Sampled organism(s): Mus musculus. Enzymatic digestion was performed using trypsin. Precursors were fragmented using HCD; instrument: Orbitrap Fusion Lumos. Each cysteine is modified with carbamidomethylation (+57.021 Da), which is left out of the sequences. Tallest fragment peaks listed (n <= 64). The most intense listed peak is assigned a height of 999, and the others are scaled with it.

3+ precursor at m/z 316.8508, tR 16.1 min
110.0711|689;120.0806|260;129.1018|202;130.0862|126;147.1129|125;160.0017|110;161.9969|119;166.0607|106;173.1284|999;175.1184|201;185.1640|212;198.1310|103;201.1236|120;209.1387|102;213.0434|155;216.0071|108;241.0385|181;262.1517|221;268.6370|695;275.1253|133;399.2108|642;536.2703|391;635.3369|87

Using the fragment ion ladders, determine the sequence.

Precursor record: m/z 316.8508 | charge 3+ | neutral mass 947.531 Da.

From a start of water plus a proton (19.018), the y ions read from the C-terminal end:
y1 175.1184: +156.1006 = R
y2 262.1517: +87.0333 = S
y3 399.2108: +137.0591 = H
y4 536.2703: +137.0595 = H
y5 635.3369: +99.0666 = V
Remaining mass between the last y ion and MH+: 313.20 = a gap, not read here

Partial sequence: [313.20 Da]VHHSR.

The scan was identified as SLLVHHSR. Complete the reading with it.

Gap 313.20 -> SLL (313.200)
Whole peptide: calculated 947.530 Da, measured 947.531.

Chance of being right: 0.99
Peak assignments: H immonium at 110.0711, a(2) at 173.1284, y(1) at 175.1184, b(2) at 201.1236, y(2) at 262.1517, y(4)²⁺ at 268.6370, int(HH) at 275.1253, y(3) at 399.2108, y(4) at 536.2703, y(5) at 635.3369